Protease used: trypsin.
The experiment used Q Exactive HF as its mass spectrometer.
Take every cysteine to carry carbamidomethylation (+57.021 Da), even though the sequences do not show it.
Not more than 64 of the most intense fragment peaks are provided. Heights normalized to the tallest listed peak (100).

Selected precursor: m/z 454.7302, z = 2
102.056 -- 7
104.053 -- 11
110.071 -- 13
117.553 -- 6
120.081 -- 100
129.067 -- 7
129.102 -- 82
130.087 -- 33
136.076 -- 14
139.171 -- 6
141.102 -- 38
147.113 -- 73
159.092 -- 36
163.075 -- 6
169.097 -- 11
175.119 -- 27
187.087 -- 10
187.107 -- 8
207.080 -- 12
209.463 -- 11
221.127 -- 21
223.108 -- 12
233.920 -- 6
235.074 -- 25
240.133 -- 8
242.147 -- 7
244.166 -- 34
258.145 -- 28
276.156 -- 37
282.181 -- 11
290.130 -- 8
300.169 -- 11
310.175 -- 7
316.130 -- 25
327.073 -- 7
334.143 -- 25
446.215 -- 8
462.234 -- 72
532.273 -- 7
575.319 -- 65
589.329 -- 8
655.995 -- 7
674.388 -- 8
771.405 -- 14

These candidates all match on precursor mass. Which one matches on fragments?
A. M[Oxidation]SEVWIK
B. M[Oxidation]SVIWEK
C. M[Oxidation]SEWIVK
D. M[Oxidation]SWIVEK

B = M[Oxidation]SVIWEK.

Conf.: very high
Assignments:
129.102	y(1)-H2O
147.113	y(1)
462.234	y(3)
575.319	y(4)
276.156	y(2)
159.092	Imm-W
130.087	y(1)-NH3
258.145	y(2)-H2O
235.074	b(2)
334.143	b(3)
316.130	b(3)-H2O
207.080	a(2)
104.053	Imm-M
169.097	internal-SV-H2O
300.169	internal-IW
446.215	p-NH3^2
674.388	y(5)
187.107	internal-SV
102.056	Imm-E